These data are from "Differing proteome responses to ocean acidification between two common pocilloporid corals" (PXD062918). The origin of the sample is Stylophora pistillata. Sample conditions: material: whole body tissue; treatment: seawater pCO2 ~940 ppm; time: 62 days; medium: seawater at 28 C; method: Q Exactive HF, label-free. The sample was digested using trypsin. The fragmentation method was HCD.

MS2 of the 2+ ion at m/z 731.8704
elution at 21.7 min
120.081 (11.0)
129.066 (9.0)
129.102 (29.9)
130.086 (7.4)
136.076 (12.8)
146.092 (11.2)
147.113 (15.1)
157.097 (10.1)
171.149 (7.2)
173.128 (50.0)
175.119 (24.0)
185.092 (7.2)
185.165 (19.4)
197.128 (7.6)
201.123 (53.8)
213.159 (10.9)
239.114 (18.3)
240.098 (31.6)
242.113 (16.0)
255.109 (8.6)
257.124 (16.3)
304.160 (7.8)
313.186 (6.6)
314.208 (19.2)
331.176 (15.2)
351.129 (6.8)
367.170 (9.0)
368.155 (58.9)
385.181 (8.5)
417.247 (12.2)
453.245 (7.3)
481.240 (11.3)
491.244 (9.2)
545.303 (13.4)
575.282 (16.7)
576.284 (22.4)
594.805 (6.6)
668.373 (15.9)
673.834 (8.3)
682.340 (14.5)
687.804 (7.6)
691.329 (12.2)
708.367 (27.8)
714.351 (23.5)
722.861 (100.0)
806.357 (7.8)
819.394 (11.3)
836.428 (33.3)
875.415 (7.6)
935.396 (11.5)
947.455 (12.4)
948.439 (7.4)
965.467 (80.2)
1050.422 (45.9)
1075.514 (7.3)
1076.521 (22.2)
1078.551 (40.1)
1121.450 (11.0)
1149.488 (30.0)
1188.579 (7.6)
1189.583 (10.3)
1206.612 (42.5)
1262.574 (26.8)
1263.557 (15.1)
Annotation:
722.861	p-H2O^2+
965.467	y7
368.155	b3-NH3
1206.612	y9
1078.551	y8
836.428	y6
240.098	b2-NH3
708.367	y5
175.119	y1
239.114	b2-H2O
257.124	b2
545.303	y4
136.076	Y immonium
947.455	y7-H2O
417.247	y3
481.240	b4-NH3
819.394	y6-NH3
1189.583	y9-NH3
367.170	b3-H2O
385.181	b3
304.160	y2
948.439	y7-NH3
594.805	y9-H2O^2+
Candidates, best first:
1. QQQIEQYQLER (99%)
PTMs: none
Formula: C62H99N19O22
Precursor error: +3.4 ppm
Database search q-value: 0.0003
Protein: Golgin subfamily A member 5 (golga5, A0A2B4S4C5)
Protein positions: 227-237
Protein's organism: Stylophora pistillata
Neutral mass: 1461.726 Da